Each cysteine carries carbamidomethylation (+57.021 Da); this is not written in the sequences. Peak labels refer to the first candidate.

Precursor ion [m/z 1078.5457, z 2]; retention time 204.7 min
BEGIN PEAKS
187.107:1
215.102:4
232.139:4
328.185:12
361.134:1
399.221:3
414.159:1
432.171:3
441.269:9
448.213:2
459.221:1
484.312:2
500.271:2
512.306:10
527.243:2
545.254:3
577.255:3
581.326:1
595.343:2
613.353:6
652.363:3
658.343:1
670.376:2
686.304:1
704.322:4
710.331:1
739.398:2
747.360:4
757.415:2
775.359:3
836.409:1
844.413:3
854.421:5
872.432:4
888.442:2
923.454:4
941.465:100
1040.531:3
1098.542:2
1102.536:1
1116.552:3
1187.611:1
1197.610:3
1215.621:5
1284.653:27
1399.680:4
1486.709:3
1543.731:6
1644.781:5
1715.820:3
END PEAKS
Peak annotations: none made
Candidates: no reliable match

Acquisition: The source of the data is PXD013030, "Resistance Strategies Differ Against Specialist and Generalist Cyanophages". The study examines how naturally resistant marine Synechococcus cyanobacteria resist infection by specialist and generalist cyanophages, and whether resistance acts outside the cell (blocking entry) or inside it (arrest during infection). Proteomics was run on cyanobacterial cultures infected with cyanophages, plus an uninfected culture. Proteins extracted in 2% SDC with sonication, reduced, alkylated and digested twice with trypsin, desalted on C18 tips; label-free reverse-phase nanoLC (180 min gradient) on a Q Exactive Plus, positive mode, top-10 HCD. Sample details: organism: Synechococcus; treatment: cyanophage infection. The proteins underwent trypsin digestion. Fragmentation technique: HCD.